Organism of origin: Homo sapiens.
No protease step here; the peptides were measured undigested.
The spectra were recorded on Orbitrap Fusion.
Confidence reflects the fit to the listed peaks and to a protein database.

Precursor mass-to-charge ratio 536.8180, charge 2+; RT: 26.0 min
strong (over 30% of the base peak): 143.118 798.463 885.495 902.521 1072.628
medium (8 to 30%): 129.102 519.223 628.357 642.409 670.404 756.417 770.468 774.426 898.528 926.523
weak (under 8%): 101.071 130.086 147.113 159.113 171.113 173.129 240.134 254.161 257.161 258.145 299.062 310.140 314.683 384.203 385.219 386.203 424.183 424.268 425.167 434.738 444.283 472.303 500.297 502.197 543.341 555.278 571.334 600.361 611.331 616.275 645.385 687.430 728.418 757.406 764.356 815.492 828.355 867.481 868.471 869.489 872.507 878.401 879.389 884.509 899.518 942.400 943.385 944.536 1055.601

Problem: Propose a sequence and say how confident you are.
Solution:
- AVPRFVQQK (0.99)

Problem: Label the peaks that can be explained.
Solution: imm Q at 101.071 | y1-H2O at 129.102 | y1-NH3 at 130.086 | a2 at 143.118 | y1 at 147.113 | b2 at 171.113 | int. PR at 254.161 | y2-H2O at 257.161 | y2-NH3 at 258.145 | y3-H2O at 385.219 | y3-NH3 at 386.203 | b4 at 424.268 | int. VPRF at 500.297 | a5 at 543.341 | b5 at 571.334 | int. PRFVQ at 628.357 | a6 at 642.409 | b6 at 670.404 | int. PRFVQQ at 756.417 | a7 at 770.468 | b7 at 798.463 | y7-NH3 at 885.495 | a8 at 898.528 | y7 at 902.521 | b8 at 926.523 | prec at 1072.628
Another precursor seems to contribute: KEM[Oxidation]NPPDNI [z=2] - b4 at 519.223 | y5 at 555.278 | b5 at 616.275 | b7 at 828.355 | b8 at 942.400